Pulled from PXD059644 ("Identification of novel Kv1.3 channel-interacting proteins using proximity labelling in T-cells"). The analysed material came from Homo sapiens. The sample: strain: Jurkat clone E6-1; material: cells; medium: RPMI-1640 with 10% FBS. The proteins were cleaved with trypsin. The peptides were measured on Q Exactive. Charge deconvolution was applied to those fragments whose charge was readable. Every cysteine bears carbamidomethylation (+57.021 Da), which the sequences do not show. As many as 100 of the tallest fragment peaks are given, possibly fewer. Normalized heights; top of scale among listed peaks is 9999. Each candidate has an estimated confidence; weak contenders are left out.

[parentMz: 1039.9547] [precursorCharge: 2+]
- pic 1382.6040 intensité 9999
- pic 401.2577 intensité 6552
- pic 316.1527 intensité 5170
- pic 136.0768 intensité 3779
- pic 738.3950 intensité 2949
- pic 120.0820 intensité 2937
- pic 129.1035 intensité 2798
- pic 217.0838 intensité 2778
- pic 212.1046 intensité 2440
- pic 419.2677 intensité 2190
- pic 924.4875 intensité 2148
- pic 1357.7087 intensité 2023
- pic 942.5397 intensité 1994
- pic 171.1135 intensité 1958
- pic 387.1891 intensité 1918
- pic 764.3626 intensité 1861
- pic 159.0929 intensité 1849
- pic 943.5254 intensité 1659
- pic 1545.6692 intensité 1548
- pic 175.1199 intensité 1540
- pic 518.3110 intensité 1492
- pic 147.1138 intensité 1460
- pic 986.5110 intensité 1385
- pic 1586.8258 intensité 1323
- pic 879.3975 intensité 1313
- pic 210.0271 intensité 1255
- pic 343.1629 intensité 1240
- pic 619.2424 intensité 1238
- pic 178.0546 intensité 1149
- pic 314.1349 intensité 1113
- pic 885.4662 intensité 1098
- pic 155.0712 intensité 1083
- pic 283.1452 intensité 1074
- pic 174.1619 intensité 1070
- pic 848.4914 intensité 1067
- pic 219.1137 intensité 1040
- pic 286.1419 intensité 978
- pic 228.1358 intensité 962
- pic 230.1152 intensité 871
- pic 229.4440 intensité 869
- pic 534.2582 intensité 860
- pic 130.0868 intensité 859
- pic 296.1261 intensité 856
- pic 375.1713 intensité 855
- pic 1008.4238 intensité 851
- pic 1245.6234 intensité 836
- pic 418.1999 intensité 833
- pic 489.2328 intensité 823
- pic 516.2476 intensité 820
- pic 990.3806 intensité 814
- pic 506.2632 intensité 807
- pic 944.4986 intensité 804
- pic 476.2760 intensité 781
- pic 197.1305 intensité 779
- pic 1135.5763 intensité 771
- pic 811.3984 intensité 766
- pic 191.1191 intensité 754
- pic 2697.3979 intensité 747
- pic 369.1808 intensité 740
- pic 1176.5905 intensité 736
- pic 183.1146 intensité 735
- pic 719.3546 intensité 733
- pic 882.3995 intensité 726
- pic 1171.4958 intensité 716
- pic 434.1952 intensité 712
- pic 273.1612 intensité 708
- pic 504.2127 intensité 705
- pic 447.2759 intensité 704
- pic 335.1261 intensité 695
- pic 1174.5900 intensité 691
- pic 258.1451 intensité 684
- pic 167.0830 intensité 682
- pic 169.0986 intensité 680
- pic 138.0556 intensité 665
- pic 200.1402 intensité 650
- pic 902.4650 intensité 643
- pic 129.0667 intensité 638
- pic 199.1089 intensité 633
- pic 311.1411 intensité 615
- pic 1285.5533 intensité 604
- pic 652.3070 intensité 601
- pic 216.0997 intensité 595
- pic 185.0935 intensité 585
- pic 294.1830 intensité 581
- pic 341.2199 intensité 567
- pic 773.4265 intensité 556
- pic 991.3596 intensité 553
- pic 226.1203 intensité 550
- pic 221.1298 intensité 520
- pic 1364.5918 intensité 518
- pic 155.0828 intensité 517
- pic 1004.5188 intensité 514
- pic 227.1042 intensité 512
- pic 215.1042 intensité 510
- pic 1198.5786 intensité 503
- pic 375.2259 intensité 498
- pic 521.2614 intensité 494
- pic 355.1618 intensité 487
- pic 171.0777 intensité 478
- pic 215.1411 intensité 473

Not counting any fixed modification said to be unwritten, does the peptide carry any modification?
No, none.

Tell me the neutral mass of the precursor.
2077.895 Da, found by subtracting 1.00728 from the m/z and multiplying the difference by 2.

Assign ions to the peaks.
147.1138: y1 +K | 375.2259: y3 +VE | 476.2760: y4 +T | 764.3626: y6 +CQ | 879.3975: y7 +D | 1008.4238: y8 +E | 1171.4958: y9 +Y | 1285.5533: y10 +N | 1382.6040: y11 +P | 1545.6692: y12 +Y | 882.3995: y14^2+ +AF | 217.0838: b2 +TD | 316.1527: b3 +V | 387.1891: b4 +A | 534.2582: b5 +F | 129.1035: y1-H2O | 130.0868: y1-NH3 | 258.1451: y2-H2O | 1364.5918: y11-H2O | 369.1808: b4-H2O | 516.2476: b5-H2O | 506.2632: a5 | 286.1419: int. DVA | 375.1713: int. YPN | 504.2127: int. PNYE | 619.2424: int. PNYED | 120.0820: immonium F | 136.0768: immonium Y

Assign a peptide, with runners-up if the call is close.
TDVAFYPNYEDCQTVEK
ID confidence: confident